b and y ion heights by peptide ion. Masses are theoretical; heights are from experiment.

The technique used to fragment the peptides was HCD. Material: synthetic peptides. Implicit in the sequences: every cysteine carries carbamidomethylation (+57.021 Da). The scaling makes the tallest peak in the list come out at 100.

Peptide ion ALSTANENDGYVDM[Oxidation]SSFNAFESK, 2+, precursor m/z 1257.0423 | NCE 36
185.128 34 b2
234.145 100 y2
363.187 41 y3
510.256 99 y4
581.293 69 y5
695.336 79 y6
842.404 37 y7
929.436 42 y8
1016.468 35 y9
1163.504 23 y10
1278.531 35 y11

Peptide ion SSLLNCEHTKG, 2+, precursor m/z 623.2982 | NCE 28
175.071 24 b2
204.134 21 y2
288.155 48 b3
305.182 20 y3
442.241 12 y4
479.724 17 y8^2+
536.266 34 y9^2+
571.283 24 y5
579.782 14 y10^2+
731.314 28 y6
845.357 100 y7
941.415 14 b8
958.441 74 y8
1042.462 17 b9
1071.525 15 y9

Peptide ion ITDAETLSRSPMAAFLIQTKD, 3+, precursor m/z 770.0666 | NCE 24
215.139 40 b2
330.166 12 b3
401.203 9 b4
494.259 14 b9^2+
530.246 13 b5
537.775 13 b10^2+
586.301 11 b11^2+
604.330 25 y5
617.829 8 y11^2+
687.340 18 b13^2+
717.414 21 y6
722.859 21 b14^2+
782.911 26 y14^2+
796.393 12 b15^2+
839.453 14 y15^2+
852.935 10 b16^2+
864.483 15 y7
889.977 41 y16^2+
935.520 15 y8
954.498 15 y17^2+
990.017 9 y18^2+
1006.557 18 y9
1024.030 17 b19^2+
1047.530 100 y19^2+
1074.543 10 b10
1098.054 67 y20^2+

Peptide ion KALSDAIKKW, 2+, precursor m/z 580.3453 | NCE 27
200.139 9 b2
205.097 38 y1
313.223 7 b3
333.192 42 y2
461.287 10 y3
478.300 100 b9^2+
480.779 6 y8^2+
515.282 18 b5
516.298 9 y9^2+
586.320 12 b6
645.408 10 y5
699.404 28 b7
760.435 7 y6
827.499 56 b8
847.467 17 y7
955.594 14 b9
960.551 23 y8
1031.588 31 y9